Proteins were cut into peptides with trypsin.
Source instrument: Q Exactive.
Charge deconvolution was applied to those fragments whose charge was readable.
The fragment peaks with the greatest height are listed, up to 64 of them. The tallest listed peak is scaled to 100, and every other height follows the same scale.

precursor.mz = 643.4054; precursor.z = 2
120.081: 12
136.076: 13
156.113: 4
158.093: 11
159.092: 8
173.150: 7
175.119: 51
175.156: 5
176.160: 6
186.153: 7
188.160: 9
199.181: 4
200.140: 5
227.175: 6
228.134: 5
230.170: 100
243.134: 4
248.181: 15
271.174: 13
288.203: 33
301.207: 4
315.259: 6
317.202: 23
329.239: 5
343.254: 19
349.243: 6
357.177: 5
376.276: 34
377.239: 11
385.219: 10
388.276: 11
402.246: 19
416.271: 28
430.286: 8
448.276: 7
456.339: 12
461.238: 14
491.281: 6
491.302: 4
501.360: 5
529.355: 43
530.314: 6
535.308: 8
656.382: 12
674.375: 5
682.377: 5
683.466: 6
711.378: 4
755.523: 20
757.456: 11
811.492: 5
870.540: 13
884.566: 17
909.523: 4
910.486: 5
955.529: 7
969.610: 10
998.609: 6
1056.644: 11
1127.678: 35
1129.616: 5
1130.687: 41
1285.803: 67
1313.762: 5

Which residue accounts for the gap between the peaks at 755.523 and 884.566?
They sit 129.043 apart, and that matches glutamate (E) (residue mass 129.043).

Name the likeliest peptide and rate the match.
(+229.16)-SVILLENLR (confidence 99%)

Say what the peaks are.
158.093 [y1-NH3]; 175.119 [y1]; 230.170 [cleaved tag]; 271.174 [y2-NH3]; 288.203 [y2]; 317.202 [b1]; 357.177 [int. LEN]; 385.219 [y3-NH3]; 388.276 [a2]; 402.246 [y3]; 416.271 [b2]; 501.360 [a3]; 529.355 [b3]; 755.523 [b5]; 757.456 [y6]; 870.540 [y7]; 884.566 [b6]; 969.610 [y8]; 998.609 [b7]; 1285.803 [parent]

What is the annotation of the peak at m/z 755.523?
That's b5 at m/z 755.523, in other words the first 5 residues (SVILL), charge 1+.

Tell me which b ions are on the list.
b1, b2, b3, b5, b6 and b7.